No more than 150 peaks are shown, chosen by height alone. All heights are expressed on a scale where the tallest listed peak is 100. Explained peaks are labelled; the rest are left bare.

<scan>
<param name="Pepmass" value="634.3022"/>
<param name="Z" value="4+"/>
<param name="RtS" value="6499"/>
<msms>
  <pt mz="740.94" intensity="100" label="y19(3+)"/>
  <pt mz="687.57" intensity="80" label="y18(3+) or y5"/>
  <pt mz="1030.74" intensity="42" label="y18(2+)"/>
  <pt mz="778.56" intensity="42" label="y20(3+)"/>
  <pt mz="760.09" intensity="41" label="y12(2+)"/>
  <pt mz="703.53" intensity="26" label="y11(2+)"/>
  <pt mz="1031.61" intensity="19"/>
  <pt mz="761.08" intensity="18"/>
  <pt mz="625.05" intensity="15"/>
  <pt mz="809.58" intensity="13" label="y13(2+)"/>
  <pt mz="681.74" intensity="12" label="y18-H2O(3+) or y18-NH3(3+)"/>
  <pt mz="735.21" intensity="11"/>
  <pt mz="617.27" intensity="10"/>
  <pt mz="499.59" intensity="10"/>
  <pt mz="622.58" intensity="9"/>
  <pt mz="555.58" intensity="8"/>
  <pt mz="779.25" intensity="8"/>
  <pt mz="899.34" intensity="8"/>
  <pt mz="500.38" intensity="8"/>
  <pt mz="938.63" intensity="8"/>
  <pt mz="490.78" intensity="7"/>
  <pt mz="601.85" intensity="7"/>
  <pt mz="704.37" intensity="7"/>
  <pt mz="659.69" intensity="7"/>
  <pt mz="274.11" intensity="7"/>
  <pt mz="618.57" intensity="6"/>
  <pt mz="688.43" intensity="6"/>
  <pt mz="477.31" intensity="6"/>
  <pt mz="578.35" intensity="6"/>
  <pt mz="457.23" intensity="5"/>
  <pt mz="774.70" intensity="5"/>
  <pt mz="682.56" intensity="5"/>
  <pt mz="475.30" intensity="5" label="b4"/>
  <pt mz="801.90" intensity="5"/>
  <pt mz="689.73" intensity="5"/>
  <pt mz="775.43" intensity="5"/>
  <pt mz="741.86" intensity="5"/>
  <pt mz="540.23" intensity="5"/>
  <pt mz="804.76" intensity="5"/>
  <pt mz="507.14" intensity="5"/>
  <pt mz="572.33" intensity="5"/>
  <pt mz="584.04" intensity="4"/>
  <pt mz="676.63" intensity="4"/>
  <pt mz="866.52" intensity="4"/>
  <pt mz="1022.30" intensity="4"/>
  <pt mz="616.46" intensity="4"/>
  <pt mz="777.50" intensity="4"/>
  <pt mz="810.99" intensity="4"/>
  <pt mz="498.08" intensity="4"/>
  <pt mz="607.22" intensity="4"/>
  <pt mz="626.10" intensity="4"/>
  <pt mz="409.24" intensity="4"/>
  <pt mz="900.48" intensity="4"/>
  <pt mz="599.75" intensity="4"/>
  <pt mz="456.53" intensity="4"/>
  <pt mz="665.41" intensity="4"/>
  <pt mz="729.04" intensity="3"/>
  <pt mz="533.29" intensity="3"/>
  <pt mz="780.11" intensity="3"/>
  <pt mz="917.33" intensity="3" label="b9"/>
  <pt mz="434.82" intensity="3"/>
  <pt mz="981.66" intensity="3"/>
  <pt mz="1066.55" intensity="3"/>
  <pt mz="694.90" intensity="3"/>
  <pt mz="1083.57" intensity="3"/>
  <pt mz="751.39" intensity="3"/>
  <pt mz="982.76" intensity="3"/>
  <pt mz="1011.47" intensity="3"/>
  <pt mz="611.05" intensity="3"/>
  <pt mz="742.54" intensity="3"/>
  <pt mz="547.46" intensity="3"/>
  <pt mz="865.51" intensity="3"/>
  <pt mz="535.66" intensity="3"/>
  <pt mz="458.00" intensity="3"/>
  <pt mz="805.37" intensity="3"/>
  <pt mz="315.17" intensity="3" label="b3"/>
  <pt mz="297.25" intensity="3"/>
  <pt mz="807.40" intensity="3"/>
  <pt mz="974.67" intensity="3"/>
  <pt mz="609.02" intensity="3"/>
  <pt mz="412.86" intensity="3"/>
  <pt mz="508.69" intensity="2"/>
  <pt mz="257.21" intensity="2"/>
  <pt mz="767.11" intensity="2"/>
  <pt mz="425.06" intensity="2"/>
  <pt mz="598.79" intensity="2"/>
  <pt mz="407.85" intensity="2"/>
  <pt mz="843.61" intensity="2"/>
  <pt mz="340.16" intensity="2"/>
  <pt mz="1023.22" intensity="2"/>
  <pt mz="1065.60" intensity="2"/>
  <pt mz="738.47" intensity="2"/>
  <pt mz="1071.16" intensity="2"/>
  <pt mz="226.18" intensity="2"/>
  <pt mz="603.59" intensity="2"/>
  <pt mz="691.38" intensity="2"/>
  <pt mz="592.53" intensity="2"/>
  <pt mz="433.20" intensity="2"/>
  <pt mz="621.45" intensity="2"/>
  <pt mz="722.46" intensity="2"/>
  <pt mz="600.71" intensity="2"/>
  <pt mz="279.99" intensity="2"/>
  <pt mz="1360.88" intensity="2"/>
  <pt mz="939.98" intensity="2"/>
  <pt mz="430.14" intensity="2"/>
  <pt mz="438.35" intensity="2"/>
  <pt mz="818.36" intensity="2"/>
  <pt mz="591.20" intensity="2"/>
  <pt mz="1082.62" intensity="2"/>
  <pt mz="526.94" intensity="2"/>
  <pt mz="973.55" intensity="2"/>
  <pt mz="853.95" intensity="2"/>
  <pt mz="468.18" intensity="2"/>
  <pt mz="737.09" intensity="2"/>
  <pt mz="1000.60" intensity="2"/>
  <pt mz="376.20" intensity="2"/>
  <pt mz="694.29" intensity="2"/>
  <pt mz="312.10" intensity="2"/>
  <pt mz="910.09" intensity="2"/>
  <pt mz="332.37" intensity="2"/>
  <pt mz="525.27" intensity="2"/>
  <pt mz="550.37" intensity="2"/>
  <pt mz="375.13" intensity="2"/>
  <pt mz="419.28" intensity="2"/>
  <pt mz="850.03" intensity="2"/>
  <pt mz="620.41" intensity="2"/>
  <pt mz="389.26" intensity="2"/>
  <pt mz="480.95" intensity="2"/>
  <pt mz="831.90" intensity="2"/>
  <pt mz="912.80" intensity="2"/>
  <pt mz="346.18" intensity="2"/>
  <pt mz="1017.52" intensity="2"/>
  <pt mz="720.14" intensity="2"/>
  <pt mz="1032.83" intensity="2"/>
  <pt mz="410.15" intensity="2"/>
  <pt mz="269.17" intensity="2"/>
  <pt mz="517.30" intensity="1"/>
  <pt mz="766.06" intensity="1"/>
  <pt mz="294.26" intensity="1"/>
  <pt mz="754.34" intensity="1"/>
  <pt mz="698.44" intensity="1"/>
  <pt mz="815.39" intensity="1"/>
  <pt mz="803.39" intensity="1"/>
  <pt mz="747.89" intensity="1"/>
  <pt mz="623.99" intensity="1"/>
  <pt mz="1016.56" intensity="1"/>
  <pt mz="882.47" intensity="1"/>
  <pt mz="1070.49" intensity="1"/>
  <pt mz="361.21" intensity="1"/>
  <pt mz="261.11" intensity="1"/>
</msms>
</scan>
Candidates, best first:
* NSLC(+57.02)PSGSNVISNLFKEDC(+57.02)HQK | 99%
Modifications: carbamidomethylation on C4 and carbamidomethylation on C19
Elemental formula: C105H168N32O37S2
Theoretical neutral mass: 2533.1690 Da
Mass error: +4.2 ppm
Share of listed intensity explained: 43%
Bonds covered: 6 of 21
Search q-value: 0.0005
Precursor neutral mass: 2533.180 Da

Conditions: The sample originates from Canis lupus familiaris. Conditions of this sample: strain: MDCK; material: extracellular vesicles from conditioned medium; medium: MEM with 5% exosome-depleted FBS; extract: ultracentrifugation pellet, tryptic digest. Enzyme: trypsin. Acquisition instrument: LTQ Orbitrap Elite. MS2 resolution: low (0.5 m/z tolerance).